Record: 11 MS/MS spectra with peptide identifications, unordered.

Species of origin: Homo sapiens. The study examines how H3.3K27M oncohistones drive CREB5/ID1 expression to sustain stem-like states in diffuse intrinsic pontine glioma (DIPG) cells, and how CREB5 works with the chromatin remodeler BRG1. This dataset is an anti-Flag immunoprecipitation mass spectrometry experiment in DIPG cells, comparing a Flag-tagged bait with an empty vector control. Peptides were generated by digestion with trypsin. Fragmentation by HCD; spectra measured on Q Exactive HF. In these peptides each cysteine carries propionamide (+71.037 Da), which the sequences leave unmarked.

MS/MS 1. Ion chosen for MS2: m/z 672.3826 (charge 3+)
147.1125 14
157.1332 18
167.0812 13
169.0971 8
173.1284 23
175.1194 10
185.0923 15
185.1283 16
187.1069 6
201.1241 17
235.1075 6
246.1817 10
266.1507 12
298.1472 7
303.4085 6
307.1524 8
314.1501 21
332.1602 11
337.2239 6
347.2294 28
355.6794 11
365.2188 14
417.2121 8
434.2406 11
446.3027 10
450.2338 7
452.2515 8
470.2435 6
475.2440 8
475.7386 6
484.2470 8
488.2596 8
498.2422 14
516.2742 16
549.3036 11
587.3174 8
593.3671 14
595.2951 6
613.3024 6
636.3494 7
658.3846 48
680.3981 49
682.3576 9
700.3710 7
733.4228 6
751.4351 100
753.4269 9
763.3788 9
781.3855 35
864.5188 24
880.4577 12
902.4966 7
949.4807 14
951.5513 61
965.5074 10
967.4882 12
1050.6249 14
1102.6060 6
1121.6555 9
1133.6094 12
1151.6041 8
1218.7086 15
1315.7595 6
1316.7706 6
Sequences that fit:
  LAPSFPSPPAVSIASFVTVK	near certain
Chemical formula: C96H151N21O26
Error: +6.0 ppm
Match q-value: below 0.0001
Precursor neutral mass: 2014.126 Da
Residues whose order the peaks leave open: L1-A2, P3-S7
Annotation: 147.1125 y1+; 157.1332 a2+; 167.0812 int. PS-H2O; 169.0971 int. AP; 173.1284 int. SI-CO; 185.0923 int. PS; 185.1283 b2+; 187.1069 int. VS; 201.1241 int. SI; 235.1075 int. SF; 246.1817 y2+; 266.1507 int. PPA; 314.1501 int. PSF-H2O; 332.1602 int. PSF; 347.2294 y3+; 365.2188 int. PPAV; 446.3027 y4+; 450.2338 int. PSPPA; 452.2515 int. PPAVS; 549.3036 int. PSPPAV; 593.3671 y5+; 613.3024 int. PSFPSP; 658.3846 y13++; 680.3981 y6+; 682.3576 b7-H2O+; 700.3710 b7+; 733.4228 y7-H2O+; 751.4351 y7+; 864.5188 y8+; 951.5513 y9+; 965.5074 b10+; 1050.6249 y10+; 1121.6555 y11+; 1133.6094 b12-H2O+; 1151.6041 b12+; 1218.7086 y12+; 1315.7595 y13+; 1316.7706 y13+ iso1

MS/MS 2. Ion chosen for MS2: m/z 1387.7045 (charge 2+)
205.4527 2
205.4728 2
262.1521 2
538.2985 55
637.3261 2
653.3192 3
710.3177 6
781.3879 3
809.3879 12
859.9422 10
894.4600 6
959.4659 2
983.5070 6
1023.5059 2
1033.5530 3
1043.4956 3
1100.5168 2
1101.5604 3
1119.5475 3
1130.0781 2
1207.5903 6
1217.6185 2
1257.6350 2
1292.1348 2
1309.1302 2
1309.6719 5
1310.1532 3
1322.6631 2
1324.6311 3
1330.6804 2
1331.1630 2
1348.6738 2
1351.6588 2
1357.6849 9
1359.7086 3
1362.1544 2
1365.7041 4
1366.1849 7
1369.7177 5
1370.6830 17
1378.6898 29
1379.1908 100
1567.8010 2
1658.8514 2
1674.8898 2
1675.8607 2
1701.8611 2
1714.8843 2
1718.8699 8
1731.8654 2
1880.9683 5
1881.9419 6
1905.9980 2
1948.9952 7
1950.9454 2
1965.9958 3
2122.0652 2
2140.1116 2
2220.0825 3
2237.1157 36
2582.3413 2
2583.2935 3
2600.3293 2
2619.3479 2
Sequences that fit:
  NNISSGHVPHGPLTRPSEQLDYLSR	near certain
Chemical formula: C119H188N38O39
Error: +1.8 ppm
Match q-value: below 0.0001
Precursor neutral mass: 2773.394 Da
Residues whose order the peaks leave open: N2-S5, P9-H10, P12-R15, P16-S17, Q19-L20, Y22-L23
Annotation: 262.1521 y2+; 538.2985 y4+; 653.3192 y5+; 710.3177 b7+; 781.3879 a8+; 809.3879 b8+; 894.4600 y7+; 983.5070 y17++; 1023.5059 y8+; 1043.4956 b10+; 1100.5168 b11+; 1101.5604 y19++; 1130.0781 y20++; 1207.5903 y10+; 1292.1348 b24-NH3++; 1330.6804 y24++; 1378.6898 p-H2O++; 1379.1908 p-NH3++; 1567.8010 b15+; 1674.8898 y14+; 1714.8843 y15-NH3+; 1880.9683 b18+; 1948.9952 y17-NH3+; 1965.9958 y17+; 2122.0652 b20+; 2220.0825 b21-NH3+; 2237.1157 b21+; 2583.2935 b24-NH3+; 2600.3293 b24+

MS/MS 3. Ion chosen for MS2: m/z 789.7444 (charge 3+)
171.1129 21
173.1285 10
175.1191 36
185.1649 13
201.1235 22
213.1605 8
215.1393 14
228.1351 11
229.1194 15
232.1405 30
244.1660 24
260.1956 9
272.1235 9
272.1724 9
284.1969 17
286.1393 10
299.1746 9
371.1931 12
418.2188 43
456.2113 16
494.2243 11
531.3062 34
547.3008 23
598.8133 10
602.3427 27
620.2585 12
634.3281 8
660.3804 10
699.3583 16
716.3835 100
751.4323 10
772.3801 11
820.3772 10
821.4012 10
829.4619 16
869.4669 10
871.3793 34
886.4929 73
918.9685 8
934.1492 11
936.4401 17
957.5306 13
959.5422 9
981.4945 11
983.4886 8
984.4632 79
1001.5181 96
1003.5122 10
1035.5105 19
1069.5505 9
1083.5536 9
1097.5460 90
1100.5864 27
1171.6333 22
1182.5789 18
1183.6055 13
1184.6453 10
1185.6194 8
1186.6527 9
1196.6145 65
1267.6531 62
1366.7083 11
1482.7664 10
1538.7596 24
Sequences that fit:
  (-17.03)-QSSLGMFHLLVAVDGINALWGR	near certain
Chemical formula: C108H167N29O29S
Error: -3.9 ppm
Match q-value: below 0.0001
Precursor neutral mass: 2366.211 Da
Residues whose order the peaks leave open: Q1-G5, M6-H8
Annotation: 171.1129 int. LG; 173.1285 int. SL-CO; 175.1191 y1+; 185.1649 int. LV-CO; 201.1235 int. SL; 213.1605 int. LV; 228.1351 int. IN; 232.1405 y2+; 272.1235 int. VDG; 284.1969 int. LVA; 286.1393 int. AVD; 418.2188 y3+; 456.2113 b5+; 531.3062 y4+; 598.8133 b11++; 602.3427 y5+; 634.3281 b12++; 699.3583 y6-NH3+; 716.3835 y6+; 829.4619 y7+; 869.4669 y8-NH3+; 871.3793 b8+; 886.4929 y8+; 918.9685 b18++; 984.4632 b9+; 1001.5181 y9+; 1069.5505 a10+; 1083.5536 y10-NH3+; 1097.5460 b10+; 1100.5864 y10+; 1171.6333 y11+; 1196.6145 b11+; 1267.6531 b12+; 1366.7083 b13+; 1538.7596 b15+

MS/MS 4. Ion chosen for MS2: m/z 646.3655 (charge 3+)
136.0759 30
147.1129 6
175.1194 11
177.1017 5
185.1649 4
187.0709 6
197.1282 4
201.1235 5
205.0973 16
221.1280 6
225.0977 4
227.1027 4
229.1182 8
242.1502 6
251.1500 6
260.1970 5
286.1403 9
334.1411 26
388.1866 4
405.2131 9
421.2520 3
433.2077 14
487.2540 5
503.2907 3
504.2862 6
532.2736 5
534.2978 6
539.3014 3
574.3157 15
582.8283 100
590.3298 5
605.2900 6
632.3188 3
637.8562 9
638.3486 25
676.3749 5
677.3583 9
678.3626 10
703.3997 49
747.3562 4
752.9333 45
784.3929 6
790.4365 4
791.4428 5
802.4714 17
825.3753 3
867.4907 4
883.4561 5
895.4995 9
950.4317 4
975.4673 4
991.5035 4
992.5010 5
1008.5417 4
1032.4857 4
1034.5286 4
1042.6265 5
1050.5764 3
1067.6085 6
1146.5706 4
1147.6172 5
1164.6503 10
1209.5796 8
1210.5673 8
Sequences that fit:
  FGEVVLQPPELTARPQR	very likely
Chemical formula: C87H141N25O25
Error: +11.2 ppm
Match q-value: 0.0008
Precursor neutral mass: 1936.075 Da
Residues whose order the peaks leave open: L6-Q7, P9-E10, L11-Q16
Annotation: 175.1194 y1+; 177.1017 a2+; 187.0709 int. GE; 201.1235 int. EV-CO; 205.0973 b2+; 227.1027 int. PE; 229.1182 int. EV; 242.1502 int. LQ; 286.1403 int. GEV; 334.1411 b3+; 405.2131 a4+; 421.2520 y7++; 433.2077 b4+; 532.2736 b5+; 534.2978 y9++; 539.3014 y4-NH3+; 574.3157 y10-NH3++; 582.8283 y10++; 637.8562 y11-H2O++; 638.3486 y11-NH3++; 703.3997 y12++; 752.9333 y13++; 802.4714 y14++; 895.4995 y16++; 1050.5764 y9-NH3+; 1067.6085 y9+; 1147.6172 y10-NH3+; 1164.6503 y10+

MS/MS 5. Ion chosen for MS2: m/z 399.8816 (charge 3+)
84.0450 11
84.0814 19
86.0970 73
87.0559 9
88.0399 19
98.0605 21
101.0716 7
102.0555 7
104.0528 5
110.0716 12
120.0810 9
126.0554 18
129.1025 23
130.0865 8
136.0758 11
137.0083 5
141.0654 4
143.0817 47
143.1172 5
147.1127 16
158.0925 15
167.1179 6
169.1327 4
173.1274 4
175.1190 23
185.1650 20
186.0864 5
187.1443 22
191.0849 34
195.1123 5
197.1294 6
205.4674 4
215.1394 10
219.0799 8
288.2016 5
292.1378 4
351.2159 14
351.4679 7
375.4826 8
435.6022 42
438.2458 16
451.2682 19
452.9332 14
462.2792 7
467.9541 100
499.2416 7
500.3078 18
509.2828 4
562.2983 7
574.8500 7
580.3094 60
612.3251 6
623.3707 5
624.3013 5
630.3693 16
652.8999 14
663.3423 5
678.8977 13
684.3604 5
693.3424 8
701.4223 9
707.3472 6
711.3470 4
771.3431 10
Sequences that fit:
  VITLM(+15.99)DAPGHK	near certain
Chemical formula: C52H88N14O16S
Error: +0.5 ppm
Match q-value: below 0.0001
Precursor neutral mass: 1196.623 Da
Residues whose order the peaks leave open: V1-L4, M5-D6, P8-H10
Annotation: 84.0814 immonium K-NH3; 86.0970 immonium L/I; 88.0399 immonium D; 104.0528 immonium M; 110.0716 immonium H; 129.1025 y1-H2O+; 130.0865 y1-NH3+; 147.1127 y1+; 185.1650 a2+; 438.2458 y4+; 509.2828 y5+; 707.3472 y7-CH4SO+; 771.3431 y7+

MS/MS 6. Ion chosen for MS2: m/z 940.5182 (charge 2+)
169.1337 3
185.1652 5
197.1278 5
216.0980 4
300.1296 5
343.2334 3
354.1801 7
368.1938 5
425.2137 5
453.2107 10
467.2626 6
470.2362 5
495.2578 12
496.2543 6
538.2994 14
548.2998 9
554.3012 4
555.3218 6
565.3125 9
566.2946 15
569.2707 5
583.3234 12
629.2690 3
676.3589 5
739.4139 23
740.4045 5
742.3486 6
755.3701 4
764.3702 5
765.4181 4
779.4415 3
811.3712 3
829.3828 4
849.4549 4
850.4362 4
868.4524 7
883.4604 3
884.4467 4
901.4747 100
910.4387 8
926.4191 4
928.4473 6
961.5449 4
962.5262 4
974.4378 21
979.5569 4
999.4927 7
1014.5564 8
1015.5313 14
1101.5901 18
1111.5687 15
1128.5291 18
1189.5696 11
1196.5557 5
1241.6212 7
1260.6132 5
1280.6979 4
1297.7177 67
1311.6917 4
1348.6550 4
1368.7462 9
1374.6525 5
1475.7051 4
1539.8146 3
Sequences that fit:
  LGLGGNAPVSIPQQSQSVK	very likely
Chemical formula: C81H138N24O27
Error: +2.9 ppm
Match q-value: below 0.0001
Precursor neutral mass: 1879.022 Da
Residues whose order the peaks leave open: L1-G4, G5-N6, P8-V9, P12-Q13, S15-K19
Annotation: 169.1337 int. PV-CO; 197.1278 int. PV; 216.0980 int. QS; 300.1296 int. GGNA; 354.1801 int. PQQ; 467.2626 int. IPQQ; 495.2578 b6-NH3+; 548.2998 y5+; 555.3218 a7+; 565.3125 b7-H2O+; 566.2946 b7-NH3+; 569.2707 int. PQQSQ; 583.3234 b7+; 676.3589 y6+; 779.4415 b9+; 849.4549 b10-NH3+; 883.4604 y8-H2O+; 884.4467 y8-NH3+; 901.4747 y8+; 961.5449 b11-H2O+; 962.5262 b11-NH3+; 979.5569 b11+; 1014.5564 y9+; 1101.5901 y10+; 1280.6979 y12-NH3+; 1297.7177 y12+; 1368.7462 y13+; 1539.8146 y15+

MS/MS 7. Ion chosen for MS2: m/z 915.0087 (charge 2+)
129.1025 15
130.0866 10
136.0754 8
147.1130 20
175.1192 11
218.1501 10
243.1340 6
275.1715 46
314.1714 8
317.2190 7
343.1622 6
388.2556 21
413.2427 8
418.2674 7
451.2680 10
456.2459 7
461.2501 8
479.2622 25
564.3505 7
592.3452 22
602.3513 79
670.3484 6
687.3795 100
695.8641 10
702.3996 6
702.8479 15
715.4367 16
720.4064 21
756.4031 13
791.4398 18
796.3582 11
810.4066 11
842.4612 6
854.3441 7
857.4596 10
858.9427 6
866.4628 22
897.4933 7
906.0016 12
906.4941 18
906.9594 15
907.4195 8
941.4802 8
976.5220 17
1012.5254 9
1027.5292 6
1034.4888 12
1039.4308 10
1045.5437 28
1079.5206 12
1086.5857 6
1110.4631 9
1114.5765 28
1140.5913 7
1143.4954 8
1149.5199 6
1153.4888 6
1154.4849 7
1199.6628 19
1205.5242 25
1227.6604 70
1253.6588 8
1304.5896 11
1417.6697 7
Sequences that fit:
  REEKEETLVIPSTGIK	very likely
Chemical formula: C79H137N21O28
Error: +4.7 ppm
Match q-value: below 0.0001
Precursor neutral mass: 1828.003 Da
Residues whose order the peaks leave open: R1-V9, P11-S12, G14-I15
Annotation: 129.1025 y1-H2O+; 130.0866 y1-NH3+; 147.1130 y1+; 317.2190 y3+; 343.1622 int. PSTG; 418.2674 y4+; 456.2459 int. PSTGI; 602.3513 y6+; 715.4367 y7+; 906.0016 p-H2O++; 906.4941 p-NH3++; 1086.5857 a9+; 1114.5765 b9+; 1199.6628 a10+; 1227.6604 b10+

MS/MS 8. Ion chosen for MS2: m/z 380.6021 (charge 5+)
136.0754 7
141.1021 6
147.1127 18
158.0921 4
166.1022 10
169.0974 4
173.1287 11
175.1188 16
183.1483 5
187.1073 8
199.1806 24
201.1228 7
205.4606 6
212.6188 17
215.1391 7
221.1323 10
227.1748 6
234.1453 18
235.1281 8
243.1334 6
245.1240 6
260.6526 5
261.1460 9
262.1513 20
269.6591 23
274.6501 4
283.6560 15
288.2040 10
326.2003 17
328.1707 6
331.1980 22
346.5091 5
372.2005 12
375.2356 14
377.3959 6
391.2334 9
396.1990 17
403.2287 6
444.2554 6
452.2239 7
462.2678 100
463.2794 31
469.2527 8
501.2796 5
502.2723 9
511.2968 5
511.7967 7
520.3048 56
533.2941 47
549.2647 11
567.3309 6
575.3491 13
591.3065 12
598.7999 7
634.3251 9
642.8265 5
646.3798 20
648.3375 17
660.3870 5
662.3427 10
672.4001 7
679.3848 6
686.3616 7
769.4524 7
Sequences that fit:
  KKFEESIHDVAFHPSK	very likely
Chemical formula: C87H131N23O25
Error: +2.9 ppm
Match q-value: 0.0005
Precursor neutral mass: 1897.974 Da
Residues whose order the peaks leave open: K1-E5, S6-I7, H8-V10, F12-H13
Annotation: 147.1127 y1+; 166.1022 y3++; 234.1453 y2+; 331.1980 y3+; 346.5091 y9+++; 549.2647 b9-NH3++; 598.7999 b10-NH3++; 634.3251 b11-NH3++; 642.8265 b11++; 662.3427 b5+; 686.3616 y6+

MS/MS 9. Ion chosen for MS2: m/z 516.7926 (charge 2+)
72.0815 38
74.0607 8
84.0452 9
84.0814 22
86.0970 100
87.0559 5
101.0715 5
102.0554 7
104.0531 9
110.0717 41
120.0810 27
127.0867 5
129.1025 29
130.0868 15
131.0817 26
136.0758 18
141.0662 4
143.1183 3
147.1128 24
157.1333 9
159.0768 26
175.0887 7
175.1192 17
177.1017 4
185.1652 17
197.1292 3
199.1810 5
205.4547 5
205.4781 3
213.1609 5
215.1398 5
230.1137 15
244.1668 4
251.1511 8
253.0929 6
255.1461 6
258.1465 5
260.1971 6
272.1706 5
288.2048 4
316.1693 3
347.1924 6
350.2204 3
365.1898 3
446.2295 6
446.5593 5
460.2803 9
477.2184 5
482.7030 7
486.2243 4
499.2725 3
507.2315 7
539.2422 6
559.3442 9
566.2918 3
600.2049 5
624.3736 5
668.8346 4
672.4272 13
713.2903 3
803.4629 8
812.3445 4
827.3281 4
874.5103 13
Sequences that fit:
  SAAMLVLAEK	near certain
Chemical formula: C45H81N11O14S
Error: +2.1 ppm
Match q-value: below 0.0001
Precursor neutral mass: 1031.571 Da
Residues whose order the peaks leave open: S1-A2, A8-E9
Annotation: 72.0815 immonium V; 84.0452 immonium E-H2O; 84.0814 immonium K-NH3; 86.0970 immonium L/I; 102.0554 immonium E; 104.0531 immonium M; 129.1025 y1-H2O+; 130.0868 y1-NH3+; 131.0817 a2+; 141.0662 b2-H2O+; 147.1128 y1+; 159.0768 b2+; 185.1652 int. LV-CO; 213.1609 int. LV; 230.1137 b3+; 258.1465 y2-H2O+; 316.1693 int. AML; 347.1924 y3+; 460.2803 y4+; 559.3442 y5+; 672.4272 y6+; 803.4629 y7+; 874.5103 y8+

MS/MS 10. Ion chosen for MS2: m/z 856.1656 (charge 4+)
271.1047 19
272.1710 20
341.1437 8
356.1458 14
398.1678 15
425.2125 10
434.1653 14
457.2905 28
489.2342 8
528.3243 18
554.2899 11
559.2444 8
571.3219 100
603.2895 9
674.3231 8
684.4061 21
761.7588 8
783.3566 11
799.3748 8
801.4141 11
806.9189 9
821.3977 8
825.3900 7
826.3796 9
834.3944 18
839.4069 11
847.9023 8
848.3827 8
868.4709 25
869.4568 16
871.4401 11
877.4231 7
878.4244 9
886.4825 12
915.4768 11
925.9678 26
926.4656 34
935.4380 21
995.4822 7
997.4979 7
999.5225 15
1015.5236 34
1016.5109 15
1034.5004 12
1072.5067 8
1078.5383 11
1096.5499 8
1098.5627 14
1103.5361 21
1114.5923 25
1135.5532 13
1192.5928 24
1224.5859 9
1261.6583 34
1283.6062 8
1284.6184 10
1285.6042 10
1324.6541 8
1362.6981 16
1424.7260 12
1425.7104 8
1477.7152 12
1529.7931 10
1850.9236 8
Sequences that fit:
  NSSAQAFLGPENPEEPYLDGINYNCVAPGKR	very likely
Chemical formula: C149H225N41O50S
Error: +8.4 ppm
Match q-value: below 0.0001
Precursor neutral mass: 3420.633 Da
Residues whose order the peaks leave open: N1-A6, F7-N12, P13-E15, Y17-L18, G20-I21, N24-V26, P28-R31
Annotation: 271.1047 b3-H2O+; 341.1437 int. PEN; 356.1458 int. PEE; 398.1678 int. GPEN; 457.2905 y4+; 489.2342 int. PYLD; 528.3243 y5+; 559.2444 b6+; 877.4231 y15++; 915.4768 y8+; 925.9678 y16++; 926.4656 y16++ iso1; 1078.5383 y9+; 1103.5361 y19++; 1192.5928 y10+; 1362.6981 y12+; 1477.7152 y13+; 1850.9236 y16+

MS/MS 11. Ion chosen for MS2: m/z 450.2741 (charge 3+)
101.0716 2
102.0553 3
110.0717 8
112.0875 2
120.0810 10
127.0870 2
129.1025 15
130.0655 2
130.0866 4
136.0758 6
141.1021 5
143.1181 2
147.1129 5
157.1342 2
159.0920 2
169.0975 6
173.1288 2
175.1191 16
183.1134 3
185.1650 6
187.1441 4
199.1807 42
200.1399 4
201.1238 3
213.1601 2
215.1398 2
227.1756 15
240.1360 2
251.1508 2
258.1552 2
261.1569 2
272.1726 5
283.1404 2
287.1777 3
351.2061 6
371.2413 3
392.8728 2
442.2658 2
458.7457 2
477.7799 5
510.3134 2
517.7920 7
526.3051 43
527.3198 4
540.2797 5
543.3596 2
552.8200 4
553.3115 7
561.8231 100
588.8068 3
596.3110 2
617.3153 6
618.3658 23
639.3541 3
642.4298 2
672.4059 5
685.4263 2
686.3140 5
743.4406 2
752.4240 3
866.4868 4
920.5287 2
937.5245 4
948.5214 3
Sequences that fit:
  IIAPANLERPVR	near certain
Chemical formula: C60H105N19O16
Error: +1.3 ppm
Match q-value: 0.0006
Precursor neutral mass: 1347.800 Da
Residues whose order the peaks leave open: A5-R9, P10-V11
Annotation: 102.0553 immonium E; 112.0875 immonium R-NH3; 141.1021 int. AP-CO; 169.0975 int. AP; 175.1191 y1+; 199.1807 a2+; 227.1756 b2+; 240.1360 int. APA; 283.1404 int. PAN; 351.2061 y9+++; 371.2413 y3+; 477.7799 y8++; 510.3134 y4-NH3+; 517.7920 y9-NH3++; 526.3051 y9++; 552.8200 y10-H2O++; 553.3115 y10-NH3++; 561.8231 y10++; 618.3658 y11++; 639.3541 y5-NH3+; 866.4868 y7-NH3+; 937.5245 y8-NH3+